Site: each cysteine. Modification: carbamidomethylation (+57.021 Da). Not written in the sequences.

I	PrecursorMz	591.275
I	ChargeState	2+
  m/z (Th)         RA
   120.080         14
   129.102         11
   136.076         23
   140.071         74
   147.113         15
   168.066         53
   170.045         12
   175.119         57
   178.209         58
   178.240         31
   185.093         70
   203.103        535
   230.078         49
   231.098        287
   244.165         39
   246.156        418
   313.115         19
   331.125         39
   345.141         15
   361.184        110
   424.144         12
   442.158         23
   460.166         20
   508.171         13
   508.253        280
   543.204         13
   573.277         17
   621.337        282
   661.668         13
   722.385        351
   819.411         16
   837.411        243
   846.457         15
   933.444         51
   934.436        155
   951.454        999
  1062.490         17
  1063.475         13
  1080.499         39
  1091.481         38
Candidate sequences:
#1 TENDTLFDAR, confident, 99%
Formula: C49H76N14O20 | Calculated mass: 1180.5360 Da | Matched intensity: 89% | From protein: Uncharacterized protein LOC113503913 isoform X1 (LOC113503913, A0A7E5WM65) | Location: 469-478 | Organism: Trichoplusia ni
Fragment assignments: 175.119 -> y1 | 246.156 -> y2 | 361.184 -> y3 | 508.253 -> y4 | 621.337 -> y5 | 722.385 -> y6 | 837.411 -> y7 | 951.454 -> y8 | 1080.499 -> y9 | 231.098 -> b2 | 345.141 -> b3 | 460.166 -> b4 | 933.444 -> y8-H2O | 934.436 -> y8-NH3 | 1062.490 -> y9-H2O | 1063.475 -> y9-NH3 | 442.158 -> b4-H2O | 543.204 -> b5-H2O | 203.103 -> a2 | 230.078 -> ND internal | 313.115 -> NDT-H2O internal | 331.125 -> NDT internal | 120.080 -> Imm-F

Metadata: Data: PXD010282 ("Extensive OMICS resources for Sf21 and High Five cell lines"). Organisms in this study: Spodoptera frugiperda and Trichoplusia ni. Recorded for this sample: strain: High Five; material: cells; extract: tryptic peptides, high pH reversed-phase prefractionated; method: MaxQuant Andromeda peak list, HCD FTMS. Protease for the digest: trypsin. Note that fragments of known charge are reported as if singly charged.